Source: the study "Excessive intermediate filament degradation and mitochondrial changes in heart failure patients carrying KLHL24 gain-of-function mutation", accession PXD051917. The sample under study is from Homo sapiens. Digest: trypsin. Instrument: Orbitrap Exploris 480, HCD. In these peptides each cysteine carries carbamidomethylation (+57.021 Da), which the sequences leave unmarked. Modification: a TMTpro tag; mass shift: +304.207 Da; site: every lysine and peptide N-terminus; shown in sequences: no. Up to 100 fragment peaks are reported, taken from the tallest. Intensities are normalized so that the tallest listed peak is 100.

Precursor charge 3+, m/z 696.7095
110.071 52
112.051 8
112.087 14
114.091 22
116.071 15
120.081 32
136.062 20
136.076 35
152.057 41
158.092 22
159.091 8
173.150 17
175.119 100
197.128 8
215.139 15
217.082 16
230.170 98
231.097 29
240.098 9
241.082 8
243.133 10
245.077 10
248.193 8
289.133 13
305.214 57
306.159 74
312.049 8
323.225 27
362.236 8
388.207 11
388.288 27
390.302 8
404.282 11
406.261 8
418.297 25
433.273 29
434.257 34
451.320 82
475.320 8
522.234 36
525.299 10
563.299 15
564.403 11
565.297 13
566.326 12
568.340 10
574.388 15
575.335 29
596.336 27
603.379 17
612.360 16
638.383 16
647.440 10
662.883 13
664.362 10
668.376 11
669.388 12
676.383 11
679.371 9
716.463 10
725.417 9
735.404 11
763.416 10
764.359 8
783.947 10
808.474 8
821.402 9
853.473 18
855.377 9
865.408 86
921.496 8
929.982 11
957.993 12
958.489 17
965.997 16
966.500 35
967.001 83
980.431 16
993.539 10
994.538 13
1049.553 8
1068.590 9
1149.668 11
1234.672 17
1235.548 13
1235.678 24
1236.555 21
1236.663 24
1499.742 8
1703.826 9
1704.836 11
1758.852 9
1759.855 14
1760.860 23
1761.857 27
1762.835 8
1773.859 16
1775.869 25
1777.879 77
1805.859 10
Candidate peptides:
  EELKDTLESEMR: 99%
Modified residues: only the fixed ones; Calculated monoisotopic mass: 2087.1066 Da; Explained intensity: 26%; Bond coverage: 9 of 11; Measured neutral mass: 2087.107 Da; Residues whose order the peaks leave open: L7-E8, S9-E10
Explained peaks: 112.087 -> imm(R-NH3); 158.092 -> y1-NH3; 175.119 -> y1; 289.133 -> y2-NH3; 305.214 -> tag ion; 306.159 -> y2; 406.261 -> a1; 434.257 -> b1; 522.234 -> y4; 563.299 -> b2; 612.360 -> b5++; 662.883 -> b6++; 676.383 -> b3; 763.416 -> y10++; 764.359 -> y6; 783.947 -> b8++; 865.408 -> y7; 980.431 -> y8